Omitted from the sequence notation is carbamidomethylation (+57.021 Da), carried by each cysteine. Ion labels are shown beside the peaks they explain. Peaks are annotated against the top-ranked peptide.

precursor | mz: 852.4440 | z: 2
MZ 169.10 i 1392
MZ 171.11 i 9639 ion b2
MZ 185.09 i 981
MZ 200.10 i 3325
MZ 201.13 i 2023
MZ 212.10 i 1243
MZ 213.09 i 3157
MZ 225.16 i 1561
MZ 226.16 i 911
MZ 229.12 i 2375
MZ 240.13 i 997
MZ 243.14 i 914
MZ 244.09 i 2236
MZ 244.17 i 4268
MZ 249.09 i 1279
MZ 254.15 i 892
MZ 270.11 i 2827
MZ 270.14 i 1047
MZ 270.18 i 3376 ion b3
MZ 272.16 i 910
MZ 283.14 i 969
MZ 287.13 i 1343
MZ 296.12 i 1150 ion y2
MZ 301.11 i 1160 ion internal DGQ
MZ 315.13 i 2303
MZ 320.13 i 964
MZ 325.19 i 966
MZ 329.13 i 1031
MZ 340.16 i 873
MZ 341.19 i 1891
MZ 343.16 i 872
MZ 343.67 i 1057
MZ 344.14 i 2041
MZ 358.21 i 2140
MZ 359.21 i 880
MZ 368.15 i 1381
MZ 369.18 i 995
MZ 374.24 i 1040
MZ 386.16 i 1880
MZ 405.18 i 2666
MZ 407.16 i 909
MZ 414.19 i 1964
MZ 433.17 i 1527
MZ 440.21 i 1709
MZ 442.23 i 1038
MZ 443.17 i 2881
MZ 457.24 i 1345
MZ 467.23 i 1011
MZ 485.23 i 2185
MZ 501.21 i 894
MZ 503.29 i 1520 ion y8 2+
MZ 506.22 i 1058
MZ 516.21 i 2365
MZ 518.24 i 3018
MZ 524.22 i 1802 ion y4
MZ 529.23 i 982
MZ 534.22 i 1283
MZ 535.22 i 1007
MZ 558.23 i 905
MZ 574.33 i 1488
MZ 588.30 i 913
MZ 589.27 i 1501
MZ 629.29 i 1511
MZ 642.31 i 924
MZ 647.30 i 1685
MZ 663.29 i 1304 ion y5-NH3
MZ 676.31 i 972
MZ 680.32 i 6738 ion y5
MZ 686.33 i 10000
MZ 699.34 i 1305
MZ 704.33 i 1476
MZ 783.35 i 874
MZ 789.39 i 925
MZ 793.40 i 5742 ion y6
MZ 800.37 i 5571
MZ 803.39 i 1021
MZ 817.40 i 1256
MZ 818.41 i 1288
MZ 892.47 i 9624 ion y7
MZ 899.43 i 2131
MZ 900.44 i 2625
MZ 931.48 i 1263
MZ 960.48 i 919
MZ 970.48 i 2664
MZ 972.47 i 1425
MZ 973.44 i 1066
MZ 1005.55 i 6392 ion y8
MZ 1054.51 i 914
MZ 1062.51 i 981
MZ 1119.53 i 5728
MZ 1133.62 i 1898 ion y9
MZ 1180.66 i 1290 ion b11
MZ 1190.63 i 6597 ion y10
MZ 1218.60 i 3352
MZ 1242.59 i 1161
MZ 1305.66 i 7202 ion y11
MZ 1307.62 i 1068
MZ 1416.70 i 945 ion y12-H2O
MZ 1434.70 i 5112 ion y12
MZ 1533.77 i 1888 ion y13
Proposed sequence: AVVEDGQIVIRPMNY
Probability: 99%
Not ruled out: none
PTMs: none; Formula: C75H122N20O23S; Calculated monoisotopic mass: 1702.8712 Da; Intensity explained: 34%; Bond coverage: 11 of 14; From protein: Dihydrolipoyllysine-residue succinyltransferase component of 2-oxoglutarate dehydrogenase complex (sucB, Q1LLP8); Protein positions: 369-383; Taxon: Cupriavidus metallidurans; Measured neutral mass: 1702.873 Da; Termini: one end was not made by the enzyme; Residues whose order the peaks leave open: A1-V2, P12-M13, N14-Y15

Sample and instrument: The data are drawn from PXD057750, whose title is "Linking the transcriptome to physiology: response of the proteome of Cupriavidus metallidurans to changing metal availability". Source organism: Cupriavidus metallidurans CH34. Recorded for this sample: medium: Tris-buffered mineral salt medium with sodium gluconate. enzyme=trypsin. The fragmentation method was HCD, and the measurements were made on Orbitrap Exploris 480.